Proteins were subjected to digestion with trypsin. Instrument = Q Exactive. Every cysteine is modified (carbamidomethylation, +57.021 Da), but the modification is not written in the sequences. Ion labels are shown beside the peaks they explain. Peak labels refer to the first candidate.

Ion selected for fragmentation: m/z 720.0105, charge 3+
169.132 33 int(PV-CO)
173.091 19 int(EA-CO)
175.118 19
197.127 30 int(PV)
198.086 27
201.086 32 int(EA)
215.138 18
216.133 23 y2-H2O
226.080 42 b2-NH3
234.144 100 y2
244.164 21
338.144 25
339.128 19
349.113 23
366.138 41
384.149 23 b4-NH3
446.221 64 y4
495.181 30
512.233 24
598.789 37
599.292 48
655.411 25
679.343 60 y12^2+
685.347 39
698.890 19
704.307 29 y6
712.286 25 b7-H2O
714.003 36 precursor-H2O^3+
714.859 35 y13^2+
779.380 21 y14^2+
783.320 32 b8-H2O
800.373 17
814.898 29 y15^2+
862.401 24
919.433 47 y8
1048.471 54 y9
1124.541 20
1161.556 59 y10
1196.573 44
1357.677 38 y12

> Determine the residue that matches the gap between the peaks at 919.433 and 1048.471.
Spacing 129.038 -> glutamate (E), residue mass 129.043.

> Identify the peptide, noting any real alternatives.
QNGTEAEAPVIESKEEPDSK - 99%

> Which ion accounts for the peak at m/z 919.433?
The annotation at m/z 919.433 is y8, which stands for the last 8 residues (SKEEPDSK), charge 1+.

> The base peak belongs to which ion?
You are looking at y2 at m/z 234.144, which corresponds to the last 2 residues (SK), charge 1+.